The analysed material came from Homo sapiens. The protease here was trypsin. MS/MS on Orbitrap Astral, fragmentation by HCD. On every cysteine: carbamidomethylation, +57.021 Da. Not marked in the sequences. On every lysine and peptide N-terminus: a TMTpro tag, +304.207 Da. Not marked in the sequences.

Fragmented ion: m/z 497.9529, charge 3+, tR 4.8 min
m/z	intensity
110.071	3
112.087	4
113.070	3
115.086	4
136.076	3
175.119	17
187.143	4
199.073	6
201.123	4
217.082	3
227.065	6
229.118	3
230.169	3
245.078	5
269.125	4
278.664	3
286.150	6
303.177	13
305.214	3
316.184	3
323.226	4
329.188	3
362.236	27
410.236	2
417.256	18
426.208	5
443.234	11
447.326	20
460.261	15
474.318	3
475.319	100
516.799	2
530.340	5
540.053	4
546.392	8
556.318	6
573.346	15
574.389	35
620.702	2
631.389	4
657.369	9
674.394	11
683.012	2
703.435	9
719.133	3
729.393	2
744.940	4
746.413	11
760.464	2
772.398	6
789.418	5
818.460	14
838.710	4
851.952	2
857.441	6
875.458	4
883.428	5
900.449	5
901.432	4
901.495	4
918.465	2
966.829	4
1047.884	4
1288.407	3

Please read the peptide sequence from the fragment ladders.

Taking the precursor at m/z 497.9529 with its charge of 3+, we get a neutral mass of 1490.837 Da.

Beginning at water plus a proton (19.018), read the y ions from the C-terminus:
y1 175.119: +156.101 = R
y2 303.177: +128.058 = Q
y3 460.261: +157.084 = R(+0.98)
y4 573.346: +113.085 = L/I
y5 674.394: +101.048 = T
y6 789.418: +115.024 = D
y7 918.465: +129.047 = E
The gap from the last y ion to the whole peptide (MH+) is 573.38, which corresponds to a gap (could be L/I + R, after taking off the terminal +304.21, in either order)

b fragments, read from the N-terminus, starting with one proton (1.007):
b1 362.236: +361.229 = G with the terminal +304.21
b2 475.319: +113.083 = L/I
b3 574.389: +99.070 = V
b4 703.435: +129.046 = E
b5 818.460: +115.025 = D

The matched peptide reads GLVEDTLR(cit)QR and has a calculated mass of 1490.838 Da. Note that the steps do not separate L from I.

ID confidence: high, 90%
Labelled peaks:
mz,ion
475.32,b2
574.39,b3
362.24,b1
447.33,a2
175.12,y1
573.35,y4
460.26,y3
818.46,b5
303.18,y2
674.39,y5
443.23,y3-17
703.44,b4
657.37,y5-17
546.39,a3
556.32,y4-17
227.07,internal ED-18
286.15,y2-17
772.40,y6-17
199.07,internal DT-18
789.42,y6
900.45,y7-18
245.08,internal ED
112.09,imm(R-17)
901.43,y7-17
901.50,b6-18
201.12,internal VE-28
278.66,y4-17^2
305.21,intact tag
217.08,internal DT
329.19,y5-17^2
229.12,internal VE
918.47,y7